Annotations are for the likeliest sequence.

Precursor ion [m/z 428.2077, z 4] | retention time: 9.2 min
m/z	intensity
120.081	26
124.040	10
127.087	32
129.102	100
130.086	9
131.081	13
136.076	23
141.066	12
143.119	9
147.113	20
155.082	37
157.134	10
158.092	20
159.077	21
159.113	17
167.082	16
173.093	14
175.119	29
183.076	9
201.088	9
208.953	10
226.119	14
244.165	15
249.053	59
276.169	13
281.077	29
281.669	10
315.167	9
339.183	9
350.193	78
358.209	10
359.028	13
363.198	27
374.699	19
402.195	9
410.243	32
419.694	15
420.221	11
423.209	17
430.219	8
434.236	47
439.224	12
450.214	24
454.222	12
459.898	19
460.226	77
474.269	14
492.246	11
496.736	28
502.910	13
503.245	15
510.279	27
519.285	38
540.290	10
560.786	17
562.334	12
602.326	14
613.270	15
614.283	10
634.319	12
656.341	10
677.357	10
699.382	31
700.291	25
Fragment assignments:
mz,ion
175.12,y1
276.17,y2
363.20,y3
434.24,y4
562.33,y5
281.67,y5(2+)
677.36,y6
339.18,y6(2+)
374.70,y7(2+)
439.22,y8(2+)
496.74,y9(2+)
560.79,y10(2+)
634.32,y11(2+)
423.21,y11(3+)
430.22,y8-H2O(2+)
158.09,a2
315.17,internal-ADK
402.20,internal-DKAS
120.08,immonium F
Suggested sequence: NAEQFKDQ[+0.9840]ADKASTR (secure)
PTMs: deamidation on Q8
Elemental formula: C70H112N22O28
Calculated monoisotopic mass: 1708.8016 Da
Error: +0.0 ppm
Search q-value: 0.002
Order not fixed by the main ion series: N1-Q4

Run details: Sample conditions: strain: H9c2. For digestion, trypsin was used. Fragmentation mode: HCD.